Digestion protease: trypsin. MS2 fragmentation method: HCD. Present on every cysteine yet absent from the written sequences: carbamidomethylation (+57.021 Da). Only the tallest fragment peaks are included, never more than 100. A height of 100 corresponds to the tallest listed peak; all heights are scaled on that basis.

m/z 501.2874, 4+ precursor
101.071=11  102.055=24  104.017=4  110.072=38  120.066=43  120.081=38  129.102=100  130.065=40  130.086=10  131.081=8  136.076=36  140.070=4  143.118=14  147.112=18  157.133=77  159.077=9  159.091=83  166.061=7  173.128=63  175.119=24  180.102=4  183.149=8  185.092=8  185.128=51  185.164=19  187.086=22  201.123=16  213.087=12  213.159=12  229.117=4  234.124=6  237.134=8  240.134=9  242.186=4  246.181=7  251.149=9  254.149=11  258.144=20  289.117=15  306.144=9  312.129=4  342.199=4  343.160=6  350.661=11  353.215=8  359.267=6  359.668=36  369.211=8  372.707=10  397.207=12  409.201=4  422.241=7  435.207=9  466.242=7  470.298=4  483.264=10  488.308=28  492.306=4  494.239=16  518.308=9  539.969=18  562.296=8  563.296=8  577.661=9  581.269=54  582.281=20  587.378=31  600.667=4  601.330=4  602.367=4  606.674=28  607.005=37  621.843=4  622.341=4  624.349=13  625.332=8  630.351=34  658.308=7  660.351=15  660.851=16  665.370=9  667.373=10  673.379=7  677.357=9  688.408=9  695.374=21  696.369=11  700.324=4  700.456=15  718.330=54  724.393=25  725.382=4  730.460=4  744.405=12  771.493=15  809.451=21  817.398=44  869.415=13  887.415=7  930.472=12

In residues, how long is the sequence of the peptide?
18 residues in total.

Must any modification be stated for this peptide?
Negative.

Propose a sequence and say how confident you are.
#1 LASLGLKFNKIVHSSMTR: 99%

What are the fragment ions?
m/z 175.12: y1 +R
m/z 494.24: y4 +SMT
m/z 581.27: y5 +S
m/z 718.33: y6 +H
m/z 359.67: y6²⁺
m/z 817.40: y7 +V
m/z 409.20: y7²⁺
m/z 930.47: y8 +I
m/z 660.35: y11²⁺ +FNK
m/z 724.39: y12²⁺ +K
m/z 483.26: y12³⁺
m/z 809.45: y14²⁺ +GL
m/z 539.97: y14³⁺
m/z 577.66: y15³⁺ +L
m/z 606.67: y16³⁺ +S
m/z 630.35: y17³⁺ +A
m/z 185.13: b2 +LA
m/z 700.32: y6-H2O
m/z 350.66: y6-H2O²⁺
m/z 254.15: b3-H2O
m/z 157.13: a2
m/z 240.13: int. SLG-H2O
m/z 258.14: int. SLG
m/z 312.13: int. HSS
m/z 518.31: int. KFNK
m/z 110.07: imm(H)
m/z 120.08: imm(F)
m/z 607.01: y16³⁺ isotope
m/z 660.85: y11²⁺ isotope

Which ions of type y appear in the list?
y1, y4, y5, y6, y7, y8, y11, y12, y14, y15, y16 and y17.

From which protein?
Serine/threonine-protein phosphatase PGAM5, mitochondrial (PGAM5, Q96HS1), residues 135 to 152.

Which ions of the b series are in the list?
b2.